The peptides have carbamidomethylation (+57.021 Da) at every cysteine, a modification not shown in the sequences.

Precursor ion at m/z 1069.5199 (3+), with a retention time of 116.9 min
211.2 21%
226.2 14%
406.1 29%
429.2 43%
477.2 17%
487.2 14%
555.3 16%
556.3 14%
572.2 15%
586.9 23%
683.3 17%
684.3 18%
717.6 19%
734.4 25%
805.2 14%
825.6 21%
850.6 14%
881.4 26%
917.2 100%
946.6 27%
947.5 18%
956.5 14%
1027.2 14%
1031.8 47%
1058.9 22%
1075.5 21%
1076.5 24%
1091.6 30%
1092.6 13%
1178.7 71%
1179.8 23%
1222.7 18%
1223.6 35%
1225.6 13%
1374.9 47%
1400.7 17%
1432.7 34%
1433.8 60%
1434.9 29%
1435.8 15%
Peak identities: 406.1 y3, 477.2 y4, 734.4 y6, 881.4 b8, 946.6 y8, 947.5 y8 isotope, 1075.5 y9, 1091.6 b10, 1092.6 b10 isotope, 1222.7 y10, 1400.7 b26^2, 1432.7 y12
Sequence: MYPTDDSAPLPAGTLDQPLFEVIQEAMQK via the M+1 peak [0.80]

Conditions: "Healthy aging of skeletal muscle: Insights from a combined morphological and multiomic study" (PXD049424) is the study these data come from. The sample was obtained from Homo sapiens. Proteolytic enzyme: trypsin. These are HCD spectra acquired on Orbitrap Fusion Lumos. The fragment scans are low resolution (about ±0.5 m/z).